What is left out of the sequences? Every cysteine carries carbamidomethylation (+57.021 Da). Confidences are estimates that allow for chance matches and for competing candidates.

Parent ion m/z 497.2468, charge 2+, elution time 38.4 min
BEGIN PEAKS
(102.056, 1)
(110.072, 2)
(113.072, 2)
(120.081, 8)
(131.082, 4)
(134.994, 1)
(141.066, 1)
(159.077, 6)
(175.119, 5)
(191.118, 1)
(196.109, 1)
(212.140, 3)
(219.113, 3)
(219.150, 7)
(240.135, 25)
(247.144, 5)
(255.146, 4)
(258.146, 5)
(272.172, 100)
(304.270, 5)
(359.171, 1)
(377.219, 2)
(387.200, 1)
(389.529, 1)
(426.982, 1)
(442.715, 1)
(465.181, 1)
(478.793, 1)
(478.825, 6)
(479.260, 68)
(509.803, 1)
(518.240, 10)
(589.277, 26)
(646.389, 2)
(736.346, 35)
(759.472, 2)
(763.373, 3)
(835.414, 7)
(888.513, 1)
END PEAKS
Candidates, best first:
1) GTVFAMDPR (confidence 99%)
Intensity explained: 71%
Backbone bonds with an ion: 7 of 8
Protein: Transcriptional activator GLI3 (GLI3, P10071)
Species: Homo sapiens
Fragment matches: F immonium = 120.081, a2 = 131.082, b2-H2O = 141.066, b2 = 159.077, y1 = 175.119, internal FA-CO = 191.118, internal FA = 219.113, internal VF-CO = 219.150, b3-H2O = 240.135, internal VF = 247.144, y2-NH3 = 255.146, b3 = 258.146, y2 = 272.172, y3 = 387.200, internal FAMD = 465.181, y4 = 518.240, y5 = 589.277, y6 = 736.346, y7 = 835.414

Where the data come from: Source species: Homo sapiens. Recorded for this sample: strain: U2OS; material: cells; extract: SUMO-modified peptides enriched; method: Q Exactive HF, fractionated; fraction: fraction 3. Protein digestion was performed with trypsin. MS/MS fragmentation: HCD.